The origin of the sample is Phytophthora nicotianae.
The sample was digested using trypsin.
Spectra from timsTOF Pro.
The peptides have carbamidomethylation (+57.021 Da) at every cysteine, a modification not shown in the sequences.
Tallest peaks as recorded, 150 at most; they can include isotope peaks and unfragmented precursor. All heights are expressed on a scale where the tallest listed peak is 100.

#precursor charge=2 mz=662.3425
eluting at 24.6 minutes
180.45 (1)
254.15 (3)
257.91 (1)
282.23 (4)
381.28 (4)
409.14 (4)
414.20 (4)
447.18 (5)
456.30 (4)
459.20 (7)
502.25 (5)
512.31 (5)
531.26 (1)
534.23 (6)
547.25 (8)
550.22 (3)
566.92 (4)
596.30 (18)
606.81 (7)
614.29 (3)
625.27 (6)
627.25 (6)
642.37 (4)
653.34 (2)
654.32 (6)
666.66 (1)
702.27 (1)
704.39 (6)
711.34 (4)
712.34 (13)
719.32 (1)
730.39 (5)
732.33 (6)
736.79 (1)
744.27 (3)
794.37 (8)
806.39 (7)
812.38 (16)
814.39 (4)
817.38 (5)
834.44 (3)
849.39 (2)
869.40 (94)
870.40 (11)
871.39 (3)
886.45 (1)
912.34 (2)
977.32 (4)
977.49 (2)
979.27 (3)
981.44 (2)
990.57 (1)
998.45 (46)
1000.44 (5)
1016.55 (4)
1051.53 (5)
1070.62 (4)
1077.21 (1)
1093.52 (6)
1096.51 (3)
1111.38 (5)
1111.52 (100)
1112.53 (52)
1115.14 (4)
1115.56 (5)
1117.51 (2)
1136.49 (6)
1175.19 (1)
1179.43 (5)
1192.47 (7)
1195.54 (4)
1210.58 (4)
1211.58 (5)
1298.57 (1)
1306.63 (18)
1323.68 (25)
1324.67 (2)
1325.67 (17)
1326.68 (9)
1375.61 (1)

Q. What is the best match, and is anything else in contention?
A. IVLQ(deam)GTDFSTNK (prob. 0.99)

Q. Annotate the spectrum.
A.
y5 596.30
y6 711.34
y7 812.38
y8 869.40
y9 998.45
y10 1111.52
y11 1210.58
b5 512.31
y7-H2O 794.37
y10-H2O 1093.52
precursor-H2O++ 653.34
precursor 1323.68
y8 iso1 870.40
y10 iso1 1112.53
y11 iso1 1211.58
precursor iso1 1324.67

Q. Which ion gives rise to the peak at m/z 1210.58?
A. m/z 1210.58 is due to y11, that is, the last 11 residues (VLQGTDFSTNK), charge 1+.

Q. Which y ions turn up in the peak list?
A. y5, y6, y7, y8, y9, y10 and y11.

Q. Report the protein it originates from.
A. Clathrin heavy chain (L915_08423, W2GVQ7), residues 1025 to 1036; it is shared, with other genes numbering 1.

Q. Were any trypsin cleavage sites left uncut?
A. The peptide contains none.